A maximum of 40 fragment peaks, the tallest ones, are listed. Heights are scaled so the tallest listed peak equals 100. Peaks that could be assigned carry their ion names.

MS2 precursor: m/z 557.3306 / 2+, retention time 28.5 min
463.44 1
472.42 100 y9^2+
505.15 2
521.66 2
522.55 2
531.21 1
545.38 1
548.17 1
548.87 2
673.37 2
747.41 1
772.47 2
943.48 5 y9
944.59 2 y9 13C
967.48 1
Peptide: GIPVTTIDGIK
Confidence in the match: fairly high, 90%
Competing matches: none in contention
PTMs: none
Chemical formula: C50H88N12O16
Intensity explained: 85%
Backbone bonds with an ion: 1 of 10
Measured neutral mass: 1112.647 Da

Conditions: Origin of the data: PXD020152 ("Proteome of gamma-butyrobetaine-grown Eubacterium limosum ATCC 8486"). Material from Eubacterium limosum was analysed. Proteome of Eubacterium limosum grown on gamma-butyrobetaine to identify enzymes for its demethylation. Four biological replicate cultures were analyzed; comparison to lactate-grown cells comes from earlier datasets. The proteins were cleaved with trypsin. MS instrument: Orbitrap Fusion. Fragment tolerance: 0.5 m/z.